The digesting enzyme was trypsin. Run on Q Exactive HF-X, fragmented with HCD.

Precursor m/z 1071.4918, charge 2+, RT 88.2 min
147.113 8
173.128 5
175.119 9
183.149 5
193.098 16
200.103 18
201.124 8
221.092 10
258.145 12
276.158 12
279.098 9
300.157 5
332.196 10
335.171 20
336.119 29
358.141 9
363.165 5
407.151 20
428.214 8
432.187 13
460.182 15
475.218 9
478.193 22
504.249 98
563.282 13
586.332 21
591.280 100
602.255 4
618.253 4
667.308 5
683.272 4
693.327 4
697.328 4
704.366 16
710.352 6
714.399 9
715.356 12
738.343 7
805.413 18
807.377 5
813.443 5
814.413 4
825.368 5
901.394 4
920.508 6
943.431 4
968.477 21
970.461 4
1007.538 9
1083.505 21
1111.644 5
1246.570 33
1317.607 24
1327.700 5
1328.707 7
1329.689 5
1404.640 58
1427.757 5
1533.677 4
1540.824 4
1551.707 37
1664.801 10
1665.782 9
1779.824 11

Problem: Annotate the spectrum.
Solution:
- 591.280: b6
- 504.249: y4
- 1404.640: y12
- 1551.707: b14
- 1246.570: y10
- 336.119: internal GYD
- 1317.607: y11
- 478.193: b5
- 968.477: y8
- 1083.505: y9
- 335.171: a4
- 805.413: y7
- 200.103: b3
- 704.366: y6
- 193.098: internal GY-CO
- 460.182: b5-H2O
- 563.282: a6
- 276.158: y2
- 258.145: y2-H2O
- 1779.824: y15
- 1664.801: y14
- 221.092: internal GY
- 358.141: internal PME
- 279.098: internal YD
- 147.113: y1
- 201.124: internal IS
- 738.343: b7
- 710.352: a7
- 363.165: b4
- 807.377: b8-H2O
- 173.128: internal IS-CO
- 1533.677: b14-H2O

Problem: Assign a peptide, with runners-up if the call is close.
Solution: AAGYDLFSAYDYTISPMEK (confidence 0.99)

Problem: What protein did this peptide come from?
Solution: Deoxyuridine 5'-triphosphate nucleotidohydrolase (Dut, Q9CQ43), residues 43 to 61.